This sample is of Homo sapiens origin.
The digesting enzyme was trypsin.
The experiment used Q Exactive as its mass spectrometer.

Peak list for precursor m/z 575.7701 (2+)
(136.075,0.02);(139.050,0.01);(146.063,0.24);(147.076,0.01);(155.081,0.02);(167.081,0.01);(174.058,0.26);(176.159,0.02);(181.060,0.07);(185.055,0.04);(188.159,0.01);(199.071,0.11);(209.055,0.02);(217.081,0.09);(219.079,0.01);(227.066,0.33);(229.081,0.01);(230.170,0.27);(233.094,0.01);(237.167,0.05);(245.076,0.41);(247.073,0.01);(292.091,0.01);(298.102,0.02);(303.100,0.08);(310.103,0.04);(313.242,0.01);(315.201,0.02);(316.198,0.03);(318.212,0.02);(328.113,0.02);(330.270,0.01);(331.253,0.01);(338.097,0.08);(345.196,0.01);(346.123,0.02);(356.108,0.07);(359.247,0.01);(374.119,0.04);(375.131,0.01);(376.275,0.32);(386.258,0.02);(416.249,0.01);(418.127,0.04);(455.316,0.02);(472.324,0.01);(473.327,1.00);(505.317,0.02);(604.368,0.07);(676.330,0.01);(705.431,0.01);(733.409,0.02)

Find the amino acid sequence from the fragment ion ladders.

Since the precursor at m/z 575.7701 has charge 2+, its neutral mass is 1149.526 Da.

y series, C-terminal end first, starting from the mass of water plus a proton (19.018):
y1 376.275: +357.257 = K(+229.16)
y2 473.327: +97.052 = P
y3 604.368: +131.041 = M
y4 733.409: +129.041 = E
From the last y ion to the whole peptide (MH+): 417.12 = an unresolved gap

The b series is read from the N-terminus and starts from a proton (1.007):
b1 174.058: +173.051 = M with the terminal +42.01
b2 303.100: +129.042 = E
b3 418.127: +115.027 = D

The peptide that matches is [+42.0106]-MEDEMPK[+229.1629], with a calculated mass of 1149.525 Da.

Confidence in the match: near certain, 99%
Fragment assignments: a1 at 146.063, b1 at 174.058, internal ED-CO at 217.081, internal ED-H2O at 227.066, intact tag at 230.170, internal ED at 245.076, b2 at 303.100, internal EDE-H2O at 356.108, y1-NH3 at 359.247, internal EDE at 374.119, y1 at 376.275, b3 at 418.127, y2-H2O at 455.316, y2 at 473.327, y3 at 604.368, y4 at 733.409